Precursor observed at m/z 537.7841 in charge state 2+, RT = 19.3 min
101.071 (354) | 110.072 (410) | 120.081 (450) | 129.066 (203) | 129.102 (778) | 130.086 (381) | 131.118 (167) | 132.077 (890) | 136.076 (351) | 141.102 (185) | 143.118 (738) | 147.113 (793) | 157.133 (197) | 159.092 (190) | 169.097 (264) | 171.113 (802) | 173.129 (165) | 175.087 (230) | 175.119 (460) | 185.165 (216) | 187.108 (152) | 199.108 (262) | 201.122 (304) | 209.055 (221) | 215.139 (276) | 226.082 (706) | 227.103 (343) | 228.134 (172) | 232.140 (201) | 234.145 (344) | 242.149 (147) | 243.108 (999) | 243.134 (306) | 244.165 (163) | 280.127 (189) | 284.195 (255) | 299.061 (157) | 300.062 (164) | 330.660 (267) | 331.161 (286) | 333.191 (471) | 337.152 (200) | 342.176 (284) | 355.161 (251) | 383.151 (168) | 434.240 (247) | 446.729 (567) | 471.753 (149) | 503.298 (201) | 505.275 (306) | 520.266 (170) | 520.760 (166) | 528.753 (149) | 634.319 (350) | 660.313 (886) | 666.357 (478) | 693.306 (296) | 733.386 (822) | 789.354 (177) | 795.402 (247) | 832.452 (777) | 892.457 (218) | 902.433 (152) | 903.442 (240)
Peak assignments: 101.07 immonium Q, 129.10 y1-H2O+, 130.09 y1-NH3+, 147.11 y1+, 159.09 immonium W, 226.08 b2-NH3+, 243.11 b2+, 333.19 y2+, 342.18 b3+, 434.24 y3+, 471.75 y8-H2O++, 505.28 y4+, 634.32 y5+, 733.39 y6+, 832.45 y7+
Proposed peptide: NQVVEATWK [99%]
Modified residues: none
Theoretical neutral mass: 1073.5506 Da
Explained intensity: 34%
Bond coverage: 7 of 8
Precursor neutral mass: 1073.554 Da

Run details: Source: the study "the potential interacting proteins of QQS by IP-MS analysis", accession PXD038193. Source species: Arabidopsis thaliana. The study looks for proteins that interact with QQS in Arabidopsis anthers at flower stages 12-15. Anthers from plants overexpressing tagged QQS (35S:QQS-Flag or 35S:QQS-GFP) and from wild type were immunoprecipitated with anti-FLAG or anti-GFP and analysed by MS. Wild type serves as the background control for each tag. The sample: material: anthers; time: flower stage 12-15; genotype: QQS overexpression (35S:QQS-Flag); extract: anti-FLAG immunoprecipitation. Protease: trypsin. Note that the data were acquired on LTQ with HCD fragmentation.